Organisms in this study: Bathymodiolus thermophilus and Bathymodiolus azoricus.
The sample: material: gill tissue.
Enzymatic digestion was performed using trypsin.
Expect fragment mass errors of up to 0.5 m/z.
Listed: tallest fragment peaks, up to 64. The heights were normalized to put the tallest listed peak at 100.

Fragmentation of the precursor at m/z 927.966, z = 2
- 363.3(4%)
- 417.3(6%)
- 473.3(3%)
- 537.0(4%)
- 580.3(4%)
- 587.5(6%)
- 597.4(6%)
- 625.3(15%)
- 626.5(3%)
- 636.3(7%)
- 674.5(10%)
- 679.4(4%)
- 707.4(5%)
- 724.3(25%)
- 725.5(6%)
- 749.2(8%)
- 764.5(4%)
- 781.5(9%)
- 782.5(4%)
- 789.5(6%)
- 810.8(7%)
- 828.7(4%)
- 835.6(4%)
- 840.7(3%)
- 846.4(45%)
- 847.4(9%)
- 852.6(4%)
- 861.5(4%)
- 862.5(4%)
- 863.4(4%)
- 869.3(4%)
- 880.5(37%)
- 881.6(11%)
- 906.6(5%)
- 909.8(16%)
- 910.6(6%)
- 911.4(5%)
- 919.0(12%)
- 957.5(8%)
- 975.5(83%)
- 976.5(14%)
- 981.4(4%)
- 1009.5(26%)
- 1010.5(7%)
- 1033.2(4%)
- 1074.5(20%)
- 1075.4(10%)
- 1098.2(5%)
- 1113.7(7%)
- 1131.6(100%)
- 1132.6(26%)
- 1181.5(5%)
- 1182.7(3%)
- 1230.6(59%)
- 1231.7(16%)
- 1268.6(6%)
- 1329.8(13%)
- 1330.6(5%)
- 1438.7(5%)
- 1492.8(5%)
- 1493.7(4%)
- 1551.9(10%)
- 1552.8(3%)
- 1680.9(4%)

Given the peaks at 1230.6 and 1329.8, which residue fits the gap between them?
The residue matching the gap of 99.2 is valine (V), residue mass 99.1.

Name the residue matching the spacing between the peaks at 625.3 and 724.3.
The gap is 99.0, which matches valine (V), residue mass 99.1.

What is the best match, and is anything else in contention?
YAQYVVGVEGDSGLIER (confidence 0.99)

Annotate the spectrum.
y11 1131.6, y9 975.5, y12 1230.6, y8 846.4, b8 880.5, y11 iso1 1132.6, b9 1009.5, b6 724.3, y10 1074.5, y12 iso1 1231.7, b5 625.3, y9 iso1 976.5, y13 1329.8, precursor-18(2+) 919.0, b8 iso1 881.6, y10 iso1 1075.4, y6 674.5, b15 1551.9, b7 781.5, y8 iso1 847.4, y9-18 957.5, b9 iso1 1010.5, y11-18 1113.7, y15(2+) 810.8, b12 1268.6, y3 417.3, y7 789.5, y5 587.5, a5 597.4, b14 1438.7, y13 iso1 1330.6, b11 1181.5, b6-17 707.4, y14 1492.8, a8 852.6, b3 363.3, b16 1680.9, b8-17 863.4, b7 iso1 782.5, b7-17 764.5, y14 iso1 1493.7, b11 iso1 1182.7, b15 iso1 1552.8, b5 iso1 626.5

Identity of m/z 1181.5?
For m/z 1181.5, the assignment is b11: the first 11 residues (YAQYVVGVEGD), charge 1+.